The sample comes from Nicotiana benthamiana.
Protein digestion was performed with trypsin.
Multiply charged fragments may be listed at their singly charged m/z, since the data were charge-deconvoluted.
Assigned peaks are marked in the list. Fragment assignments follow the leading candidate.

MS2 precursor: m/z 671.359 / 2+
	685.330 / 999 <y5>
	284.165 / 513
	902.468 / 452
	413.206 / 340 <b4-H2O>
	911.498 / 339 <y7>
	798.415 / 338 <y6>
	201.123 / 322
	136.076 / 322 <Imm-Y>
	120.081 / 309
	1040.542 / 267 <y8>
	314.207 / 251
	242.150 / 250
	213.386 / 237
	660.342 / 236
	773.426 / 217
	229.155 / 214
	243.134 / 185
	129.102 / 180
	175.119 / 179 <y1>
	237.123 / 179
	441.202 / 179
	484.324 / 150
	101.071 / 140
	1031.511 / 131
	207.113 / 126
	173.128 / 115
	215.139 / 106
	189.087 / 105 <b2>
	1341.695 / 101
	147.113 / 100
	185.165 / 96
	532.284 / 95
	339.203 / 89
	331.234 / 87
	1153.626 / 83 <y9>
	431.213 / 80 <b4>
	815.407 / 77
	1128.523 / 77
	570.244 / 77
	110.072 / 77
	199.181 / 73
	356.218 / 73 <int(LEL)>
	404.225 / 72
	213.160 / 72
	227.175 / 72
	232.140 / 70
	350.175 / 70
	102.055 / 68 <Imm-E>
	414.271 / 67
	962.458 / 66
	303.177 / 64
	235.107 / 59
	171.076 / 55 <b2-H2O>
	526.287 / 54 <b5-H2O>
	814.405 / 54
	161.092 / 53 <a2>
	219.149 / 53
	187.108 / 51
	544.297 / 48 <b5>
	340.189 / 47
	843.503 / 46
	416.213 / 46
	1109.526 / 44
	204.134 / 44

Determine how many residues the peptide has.
Peptide length = 11 residues.

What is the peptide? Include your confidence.
1. TSLELLPYYSR (99%)

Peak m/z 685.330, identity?
m/z 685.330 represents y5, namely the last 5 residues (PYYSR), charge 1+.

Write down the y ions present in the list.
y1, y5, y6, y7, y8 and y9.